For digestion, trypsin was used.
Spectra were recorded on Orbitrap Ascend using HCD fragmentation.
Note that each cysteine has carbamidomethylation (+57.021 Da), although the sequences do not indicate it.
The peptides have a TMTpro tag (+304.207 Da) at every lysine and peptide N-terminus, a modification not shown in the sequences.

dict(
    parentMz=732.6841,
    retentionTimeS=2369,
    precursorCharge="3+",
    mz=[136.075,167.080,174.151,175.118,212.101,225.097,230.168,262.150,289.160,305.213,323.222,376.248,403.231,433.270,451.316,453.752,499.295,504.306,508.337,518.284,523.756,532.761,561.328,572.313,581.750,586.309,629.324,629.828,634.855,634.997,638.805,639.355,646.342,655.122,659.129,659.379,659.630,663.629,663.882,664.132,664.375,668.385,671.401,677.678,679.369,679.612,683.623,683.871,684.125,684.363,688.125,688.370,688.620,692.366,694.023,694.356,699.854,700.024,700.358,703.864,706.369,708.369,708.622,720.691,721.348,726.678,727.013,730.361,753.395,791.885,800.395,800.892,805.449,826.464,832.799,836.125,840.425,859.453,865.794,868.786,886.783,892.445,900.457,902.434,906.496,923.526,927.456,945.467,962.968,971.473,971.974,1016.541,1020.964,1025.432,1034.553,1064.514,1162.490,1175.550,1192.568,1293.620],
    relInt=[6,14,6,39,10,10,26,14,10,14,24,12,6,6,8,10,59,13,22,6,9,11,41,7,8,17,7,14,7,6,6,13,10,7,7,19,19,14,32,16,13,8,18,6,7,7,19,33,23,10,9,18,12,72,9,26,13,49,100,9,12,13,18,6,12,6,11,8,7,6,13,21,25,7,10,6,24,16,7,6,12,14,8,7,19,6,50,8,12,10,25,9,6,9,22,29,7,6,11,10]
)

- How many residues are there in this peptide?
  Length: 18 residues.

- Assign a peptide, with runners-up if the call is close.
  AGAGMITQHSSNAS(+79.97)PINR
Match confidence: very strong, 99%

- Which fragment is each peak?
  175.118 -> y1 | 225.097 -> internal HS | 289.160 -> y2 | 305.213 -> intact tag | 376.248 -> b1 | 433.270 -> b2 | 499.295 -> y4 | 504.306 -> b3 | 532.761 -> y10-H3PO4(2+) | 561.328 -> b4 | 581.750 -> y10(2+) | 586.309 -> b9(2+) | 629.828 -> b10(2+) | 639.355 -> y6-H3PO4 | 664.375 -> a5 | 692.366 -> b5 | 700.024 -> prec-H3PO4(3+) | 700.358 -> prec-H3PO4(3+)+i | 726.678 -> prec-H2O(3+) | 727.013 -> prec-NH3(3+) | 730.361 -> b12(2+) | 753.395 -> y7-H3PO4 | 800.395 -> b14-H3PO4(2+) | 800.892 -> b14-H3PO4(2+)+i | 805.449 -> b6 | 840.425 -> y8-H3PO4 | 906.496 -> b7 | 927.456 -> y9-H3PO4 | 1016.541 -> b8-H2O | 1025.432 -> y9 | 1034.553 -> b8 | 1064.514 -> y10-H3PO4 | 1162.490 -> y10 | 1192.568 -> y11-H3PO4 | 1293.620 -> y12-H3PO4

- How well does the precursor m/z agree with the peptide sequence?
  m/z (calc) = 732.6899; error = -7.9 ppm.

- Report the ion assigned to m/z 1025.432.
  The ion y9 accounts for m/z 1025.432: the last 9 residues (SSNASPINR), charge 1+.